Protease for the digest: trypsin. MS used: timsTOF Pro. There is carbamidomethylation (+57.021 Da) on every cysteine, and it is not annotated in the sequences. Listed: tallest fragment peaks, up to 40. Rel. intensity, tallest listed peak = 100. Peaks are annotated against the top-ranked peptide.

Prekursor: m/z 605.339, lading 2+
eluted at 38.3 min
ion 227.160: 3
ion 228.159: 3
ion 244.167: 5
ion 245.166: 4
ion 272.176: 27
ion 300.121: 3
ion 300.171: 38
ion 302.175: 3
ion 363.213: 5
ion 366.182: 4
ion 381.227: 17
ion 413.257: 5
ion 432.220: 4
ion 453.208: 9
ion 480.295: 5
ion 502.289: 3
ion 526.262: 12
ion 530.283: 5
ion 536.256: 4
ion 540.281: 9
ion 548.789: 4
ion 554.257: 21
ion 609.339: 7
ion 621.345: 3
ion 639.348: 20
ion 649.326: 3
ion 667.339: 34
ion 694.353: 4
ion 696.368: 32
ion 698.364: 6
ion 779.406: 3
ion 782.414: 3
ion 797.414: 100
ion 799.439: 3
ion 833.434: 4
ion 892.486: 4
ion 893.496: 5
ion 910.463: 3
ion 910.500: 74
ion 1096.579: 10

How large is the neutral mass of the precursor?
1208.663 Da, the result of (m/z minus 1.00728) times 2.

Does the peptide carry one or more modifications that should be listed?
Modifications to report: none.

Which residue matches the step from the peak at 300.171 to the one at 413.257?
It works out to 113.086, which fits leucine or isoleucine (L/I) (residue mass 113.084).

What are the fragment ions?
ion	m/z
y(2)	244.167
y(3)	381.227
y(4)	480.295
y(5)	609.339
y(6)	696.368
y(7)	797.414
y(8)	910.500
y(9)	1096.579
y(9)++	548.789
b(2)	300.171
b(3)	413.257
y(3)-H2O	363.213
y(7)-H2O	779.406
y(8)-H2O	892.486
y(9)-NH3++	540.281
a(2)	272.176
int SEVH	453.208

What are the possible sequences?
LWLTSEVHPK (confidence 99%)

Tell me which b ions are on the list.
b2 and b3.

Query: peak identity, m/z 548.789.
The ion y(9)++ accounts for m/z 548.789: the last 9 residues (WLTSEVHPK), charge 2+.

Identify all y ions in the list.
y2, y3, y4, y5, y6, y7, y8 and y9.

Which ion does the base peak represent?
The m/z 797.414 peak is y(7), meaning the last 7 residues (TSEVHPK), charge 1+.